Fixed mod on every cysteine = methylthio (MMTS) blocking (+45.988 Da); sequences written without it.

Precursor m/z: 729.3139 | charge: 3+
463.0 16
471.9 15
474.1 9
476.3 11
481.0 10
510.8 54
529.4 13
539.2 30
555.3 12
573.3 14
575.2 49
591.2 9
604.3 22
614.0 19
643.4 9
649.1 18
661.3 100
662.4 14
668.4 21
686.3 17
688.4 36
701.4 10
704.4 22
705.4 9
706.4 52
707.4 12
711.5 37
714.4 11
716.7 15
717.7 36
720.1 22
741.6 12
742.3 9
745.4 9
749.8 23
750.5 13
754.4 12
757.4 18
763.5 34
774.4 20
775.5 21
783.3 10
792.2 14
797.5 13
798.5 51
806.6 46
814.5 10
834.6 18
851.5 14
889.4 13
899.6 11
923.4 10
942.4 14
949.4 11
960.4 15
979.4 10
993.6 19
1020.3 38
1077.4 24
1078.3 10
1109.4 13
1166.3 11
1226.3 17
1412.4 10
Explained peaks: 476.3 = y3 +WDR; 604.3 = y4 +Q; 661.3 = y5 +G; 774.4 = y6 +I; 923.4 = y7 +C; 1020.3 = y8 +P; 510.8 = y8++; 1077.4 = y9 +G; 539.2 = y9++; 1226.3 = y10 +C; 614.0 = y10++; 649.1 = y11++ +A; 706.4 = y12++ +N; 798.5 = y14++ +LA; 591.2 = b6; 704.4 = b7 +L; 775.5 = b8 +A; 889.4 = b9 +N; 960.4 = b10 +A; 481.0 = b10++; 1109.4 = b11 +C; 555.3 = b11++; 1166.3 = b12 +G; 1412.4 = b14 +PC; 763.5 = b15++ +I; 474.1 = b5-H2O; 573.3 = b6-H2O; 686.3 = b7-H2O; 471.9 = b10-H2O++; 754.4 = b15-H2O++; 757.4 = b8-H2O or y6-NH3; 662.4 = y5 isotope; 705.4 = b7 isotope; 1078.3 = y9 isotope
Matches: {"EFGGTVLANACGPCIGQWDR": "99%"}
Modifications: only the fixed ones | Elemental formula: C92H140N26O28S4 | Intensity explained: 58% | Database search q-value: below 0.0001 | Precursor neutral mass: 2184.920 Da | Order not shown by the fragments: E1-V6, W18-R20

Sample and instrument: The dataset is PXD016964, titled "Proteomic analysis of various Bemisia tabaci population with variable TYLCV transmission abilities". The material is from Bemisia tabaci. Experimental condition: material: whole adult insects; medium: cotton seedlings. Peptides were produced with trypsin as the protease. These spectra were measured on LTQ Orbitrap Velos. Fragment masses are of low resolution, good to about 0.5 m/z.